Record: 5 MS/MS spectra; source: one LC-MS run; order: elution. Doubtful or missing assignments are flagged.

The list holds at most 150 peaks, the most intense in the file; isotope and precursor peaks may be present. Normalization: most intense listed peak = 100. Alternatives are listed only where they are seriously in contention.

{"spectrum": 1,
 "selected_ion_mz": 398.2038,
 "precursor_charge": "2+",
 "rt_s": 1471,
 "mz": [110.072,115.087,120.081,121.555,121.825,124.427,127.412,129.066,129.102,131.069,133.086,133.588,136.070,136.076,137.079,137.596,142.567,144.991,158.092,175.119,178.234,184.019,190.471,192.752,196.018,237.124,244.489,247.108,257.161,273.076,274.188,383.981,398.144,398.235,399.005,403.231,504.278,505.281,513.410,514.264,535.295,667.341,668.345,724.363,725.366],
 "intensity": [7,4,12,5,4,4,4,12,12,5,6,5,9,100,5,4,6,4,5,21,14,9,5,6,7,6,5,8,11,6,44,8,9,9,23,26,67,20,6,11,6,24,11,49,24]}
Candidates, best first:
- AGYTEVR (99%)
Fragment matches:
m/z 175.12: y1
m/z 274.19: y2
m/z 403.23: y3
m/z 504.28: y4
m/z 667.34: y5
m/z 724.36: y6
m/z 129.07: b2
m/z 158.09: y1-NH3
m/z 257.16: y2-NH3
m/z 136.08: imm. Y
m/z 137.08: imm. Y isotope
m/z 505.28: y4 isotope
m/z 668.35: y5 isotope
m/z 725.37: y6 isotope

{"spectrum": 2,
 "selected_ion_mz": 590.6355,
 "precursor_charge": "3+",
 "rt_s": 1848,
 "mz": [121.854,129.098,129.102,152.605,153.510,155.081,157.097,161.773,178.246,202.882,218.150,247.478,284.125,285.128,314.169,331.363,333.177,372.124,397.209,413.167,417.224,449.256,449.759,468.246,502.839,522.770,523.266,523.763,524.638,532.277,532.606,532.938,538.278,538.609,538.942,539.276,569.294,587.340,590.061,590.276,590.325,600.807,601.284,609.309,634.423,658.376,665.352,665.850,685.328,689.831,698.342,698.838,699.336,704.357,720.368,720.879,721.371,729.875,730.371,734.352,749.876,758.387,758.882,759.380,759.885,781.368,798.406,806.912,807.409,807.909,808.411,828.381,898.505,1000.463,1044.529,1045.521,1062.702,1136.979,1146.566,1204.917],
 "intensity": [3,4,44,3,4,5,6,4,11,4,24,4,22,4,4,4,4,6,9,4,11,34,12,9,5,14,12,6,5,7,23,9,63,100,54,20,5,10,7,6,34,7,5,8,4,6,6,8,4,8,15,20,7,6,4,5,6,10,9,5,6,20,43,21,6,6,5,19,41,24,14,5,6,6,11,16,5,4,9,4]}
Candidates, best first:
- GVPGELATPDKKEN[Deamidated]DAK (35%)
- anything else (65%)
Fragment matches:
m/z 218.15: y2
m/z 333.18: y3
m/z 417.22: y7^2+
m/z 1045.52: y9
m/z 1146.57: y10
m/z 609.31: y11^2+
m/z 665.85: y12^2+
m/z 758.88: y14^2+
m/z 807.41: y15^2+
m/z 538.61: y15^3+
m/z 157.10: b2
m/z 721.37: y13-H2O^2+
m/z 749.88: y14-H2O^2+
m/z 798.41: y15-H2O^2+
m/z 129.10: a2
m/z 284.13: int(PGE)
m/z 397.21: int(PGEL)
m/z 468.25: int(PGELA)
m/z 569.29: int(PGELAT)
m/z 285.13: int(PGE) isotope
m/z 538.94: y15^3+ isotope
m/z 539.28: y15^3+ 2nd isotope
m/z 759.38: y14^2+ isotope
m/z 759.89: y14^2+ 2nd isotope
m/z 807.91: y15^2+ isotope
m/z 808.41: y15^2+ 2nd isotope

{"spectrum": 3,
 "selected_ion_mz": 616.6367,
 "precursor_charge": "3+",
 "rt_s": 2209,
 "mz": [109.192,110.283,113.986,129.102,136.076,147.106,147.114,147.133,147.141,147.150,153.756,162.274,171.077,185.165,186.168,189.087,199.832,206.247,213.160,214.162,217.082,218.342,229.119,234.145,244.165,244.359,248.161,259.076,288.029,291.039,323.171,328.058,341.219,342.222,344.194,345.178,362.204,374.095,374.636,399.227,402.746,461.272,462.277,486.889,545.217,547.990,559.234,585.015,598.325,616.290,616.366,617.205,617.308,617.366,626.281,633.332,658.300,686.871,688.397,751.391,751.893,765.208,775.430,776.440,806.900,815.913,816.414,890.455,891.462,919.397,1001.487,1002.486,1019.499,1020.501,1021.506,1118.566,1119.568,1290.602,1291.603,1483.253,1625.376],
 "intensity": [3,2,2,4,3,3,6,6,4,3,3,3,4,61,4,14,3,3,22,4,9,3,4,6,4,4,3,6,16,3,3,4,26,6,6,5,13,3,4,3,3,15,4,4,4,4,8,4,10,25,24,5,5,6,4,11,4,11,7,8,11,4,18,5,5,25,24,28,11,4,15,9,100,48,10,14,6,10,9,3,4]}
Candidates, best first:
- SEEEYNRLTQQQPPK as its M+1 isotope (90%)
Fragment matches:
m/z 147.11: y1
m/z 244.17: y2
m/z 341.22: y3
m/z 686.87: y11^2+
m/z 751.39: y12^2+
m/z 815.91: y13^2+
m/z 217.08: b2
m/z 129.10: y1-H2O
m/z 806.90: y13-H2O^2+
m/z 189.09: a2
m/z 136.08: imm. Y
m/z 342.22: y3 isotope
m/z 751.89: y12^2+ isotope
m/z 816.41: y13^2+ isotope

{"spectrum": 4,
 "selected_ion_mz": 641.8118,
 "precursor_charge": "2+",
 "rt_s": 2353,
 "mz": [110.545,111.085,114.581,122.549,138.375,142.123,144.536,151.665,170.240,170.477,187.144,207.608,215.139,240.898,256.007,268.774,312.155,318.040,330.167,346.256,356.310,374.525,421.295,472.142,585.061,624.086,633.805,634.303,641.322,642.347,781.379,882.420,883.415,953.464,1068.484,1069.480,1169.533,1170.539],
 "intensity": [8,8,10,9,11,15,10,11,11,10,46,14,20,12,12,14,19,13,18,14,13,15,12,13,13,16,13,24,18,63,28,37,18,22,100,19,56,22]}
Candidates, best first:
- ITDATFEQETK (99%)
Fragment matches:
m/z 634.30: y5
m/z 781.38: y6
m/z 882.42: y7
m/z 953.46: y8
m/z 1068.48: y9
m/z 1169.53: y10
m/z 215.14: b2
m/z 330.17: b3
m/z 312.16: b3-H2O
m/z 187.14: a2
m/z 1069.48: y9 isotope
m/z 1170.54: y10 isotope

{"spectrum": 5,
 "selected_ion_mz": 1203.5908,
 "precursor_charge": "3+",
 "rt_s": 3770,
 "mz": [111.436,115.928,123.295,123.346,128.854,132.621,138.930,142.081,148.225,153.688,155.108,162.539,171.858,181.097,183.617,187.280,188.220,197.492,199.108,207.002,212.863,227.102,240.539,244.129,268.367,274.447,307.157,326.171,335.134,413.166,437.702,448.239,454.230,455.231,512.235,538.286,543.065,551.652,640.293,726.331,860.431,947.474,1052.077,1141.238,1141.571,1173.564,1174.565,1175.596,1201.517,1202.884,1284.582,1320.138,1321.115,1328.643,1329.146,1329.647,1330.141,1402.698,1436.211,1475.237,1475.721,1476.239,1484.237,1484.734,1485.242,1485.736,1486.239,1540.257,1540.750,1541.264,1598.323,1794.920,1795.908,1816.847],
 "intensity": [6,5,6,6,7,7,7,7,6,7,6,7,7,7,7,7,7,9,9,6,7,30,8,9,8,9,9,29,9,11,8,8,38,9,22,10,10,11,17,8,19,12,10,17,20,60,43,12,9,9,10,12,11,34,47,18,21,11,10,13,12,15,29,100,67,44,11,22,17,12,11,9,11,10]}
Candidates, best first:
- GEPEVQPTLPEAVVTDKGETEVQPESPDTVVSDK as its M+2 isotope (90%)
Fragment matches:
m/z 448.24: y4
m/z 860.43: y8
m/z 947.47: y9
m/z 1173.56: y11
m/z 1816.85: y17
m/z 1328.64: y25^2+
m/z 1484.24: y28^2+
m/z 413.17: b4
m/z 512.24: b5
m/z 640.29: b6
m/z 244.13: y2-H2O
m/z 1320.14: y25-NH3^2+
m/z 1475.24: y28-H2O^2+
m/z 326.17: int(PEV)
m/z 454.23: int(PEVQ)
m/z 538.29: int(PTLPE)
m/z 455.23: int(PEVQ) isotope
m/z 1174.57: y11 isotope
m/z 1329.15: y25^2+ isotope
m/z 1329.65: y25^2+ 2nd isotope
m/z 1330.14: y25^2+ 3rd isotope
m/z 1484.73: y28^2+ isotope
m/z 1485.24: y28^2+ 2nd isotope
m/z 1485.74: y28^2+ 3rd isotope

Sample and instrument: Species: Streptococcus pneumoniae. Conditions of this sample: strain: CCUG 17113; material: intact cells (surface-shaved peptides); medium: Columbia agar with 5% horse blood; time: 18 h (stationary phase); extract: trypsin surface shaving; method: Orbitrap Fusion Lumos, DDA. Protease for the digest: trypsin.